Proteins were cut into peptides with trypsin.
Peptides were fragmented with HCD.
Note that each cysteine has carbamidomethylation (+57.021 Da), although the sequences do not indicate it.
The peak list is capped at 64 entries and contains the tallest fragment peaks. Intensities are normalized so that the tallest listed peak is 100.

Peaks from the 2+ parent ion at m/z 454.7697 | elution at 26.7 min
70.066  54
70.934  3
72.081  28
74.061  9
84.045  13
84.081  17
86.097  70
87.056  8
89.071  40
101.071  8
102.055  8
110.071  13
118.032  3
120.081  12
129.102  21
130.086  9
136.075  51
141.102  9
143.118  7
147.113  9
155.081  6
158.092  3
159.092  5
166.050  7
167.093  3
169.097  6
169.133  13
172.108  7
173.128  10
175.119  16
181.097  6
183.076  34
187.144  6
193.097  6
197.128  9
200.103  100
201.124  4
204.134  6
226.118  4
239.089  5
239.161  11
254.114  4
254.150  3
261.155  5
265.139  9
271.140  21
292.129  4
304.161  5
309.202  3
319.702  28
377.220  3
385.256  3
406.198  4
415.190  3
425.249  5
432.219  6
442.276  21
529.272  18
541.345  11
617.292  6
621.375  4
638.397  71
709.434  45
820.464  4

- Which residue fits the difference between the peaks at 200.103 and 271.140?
  Here the gap is 71.037, a match for alanine (A) with its residue mass of 71.037.

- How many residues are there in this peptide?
  9 residues.

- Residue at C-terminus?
  Arginine (R).

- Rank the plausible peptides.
  - AQAPVGPLR, 0.99

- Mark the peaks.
  - 70.066: imm P
- 72.081: imm V
- 84.045: imm Q-NH3
- 86.097: imm L/I
- 101.071: imm Q
- 141.102: internal-AP-CO
- 155.081: internal-GP
- 158.092: y1-NH3
- 169.097: internal-AP
- 169.133: internal-PV-CO
- 172.108: a2
- 175.119: y1
- 183.076: b2-NH3
- 197.128: internal-PV
- 200.103: b2
- 254.114: b3-NH3
- 254.150: internal-PVG
- 271.140: b3
- 319.702: y6^2+
- 385.256: y3
- 425.249: y4-NH3
- 442.276: y4
- 541.345: y5
- 621.375: y6-NH3
- 638.397: y6
- 709.434: y7
- 820.464: y8-NH3

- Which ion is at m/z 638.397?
  The ion observed at m/z 638.397 is y6. It represents the last 6 residues (PVGPLR), charge 1+.

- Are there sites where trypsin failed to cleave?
  There are none.

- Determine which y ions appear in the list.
  y1, y3, y4, y5, y6 and y7.

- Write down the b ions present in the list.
  b2 and b3.